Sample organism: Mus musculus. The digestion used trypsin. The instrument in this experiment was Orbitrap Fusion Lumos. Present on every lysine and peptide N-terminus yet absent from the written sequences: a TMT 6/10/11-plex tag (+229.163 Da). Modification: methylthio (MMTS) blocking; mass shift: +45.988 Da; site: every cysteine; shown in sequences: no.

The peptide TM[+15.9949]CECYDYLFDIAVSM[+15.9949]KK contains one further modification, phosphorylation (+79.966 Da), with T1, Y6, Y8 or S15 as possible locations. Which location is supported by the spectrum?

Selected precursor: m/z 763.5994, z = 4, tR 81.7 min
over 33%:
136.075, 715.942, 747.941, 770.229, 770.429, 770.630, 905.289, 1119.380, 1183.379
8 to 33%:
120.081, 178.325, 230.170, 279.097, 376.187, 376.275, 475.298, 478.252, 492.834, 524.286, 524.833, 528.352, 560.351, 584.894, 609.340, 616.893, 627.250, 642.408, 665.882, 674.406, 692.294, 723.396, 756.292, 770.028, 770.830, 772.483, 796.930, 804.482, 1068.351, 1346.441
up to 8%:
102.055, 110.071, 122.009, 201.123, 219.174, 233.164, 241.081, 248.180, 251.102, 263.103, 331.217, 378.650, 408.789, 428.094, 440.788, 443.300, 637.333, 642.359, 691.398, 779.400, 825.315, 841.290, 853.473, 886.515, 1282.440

Checked against y(6)^2+ at 609.340, y(9)^2+ at 796.930 and b(8) at 1346.441: S15 fits, no fit for Y8. For y(9)^2+ at 796.930, b(7) at 1183.379 and b(8) at 1346.441, S15 gives a match and placement on Y6 gives none. ion(s): b(4) at 756.292, b(5) at 905.289 and b(7) at 1183.379 | fits: S15 | does not fit: T1. It is on S15, making the peptide TM[+15.9949]CECYDYLFDIAVS[+79.9663]M[+15.9949]KK.

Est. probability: 0.99
Fragment annotation:
| m/z | ion |
|---|---|
| 102.06 | immonium E |
| 120.08 | immonium F |
| 136.08 | immonium Y |
| 230.17 | intact tag |
| 251.10 | int(YD-CO) |
| 263.10 | int(FD) |
| 279.10 | int(YD) |
| 331.22 | b(1) |
| 376.19 | int(LFD) |
| 376.28 | y(1) |
| 408.79 | y(3)-CH4SO^2+ |
| 428.09 | int(CYD) |
| 440.79 | y(3)^2+ |
| 475.30 | y(4)-H3PO4^2+ |
| 478.25 | b(2) |
| 524.29 | y(4)^2+ |
| 524.83 | y(5)-H3PO4^2+ |
| 560.35 | y(6)-H3PO4^2+ |
| 609.34 | y(6)^2+ |
| 616.89 | y(7)-H3PO4^2+ |
| 627.25 | b(3) |
| 665.88 | y(7)^2+ |
| 674.41 | y(8)-H3PO4^2+ |
| 691.40 | y(8)-CH4SO^2+ |
| 692.29 | b(4)-CH4SO |
| 723.40 | y(8)^2+ |
| 747.94 | y(9)-H3PO4^2+ |
| 756.29 | b(4) |
| 796.93 | y(9)^2+ |
| 804.48 | y(10)-H3PO4^2+ |
| 841.29 | b(5)-CH4SO |
| 853.47 | y(10)^2+ |
| 905.29 | b(5) |
| 1068.35 | b(6) |
| 1119.38 | b(7)-CH4SO |
| 1183.38 | b(7) |
| 1282.44 | b(8)-CH4SO |
| 1346.44 | b(8) |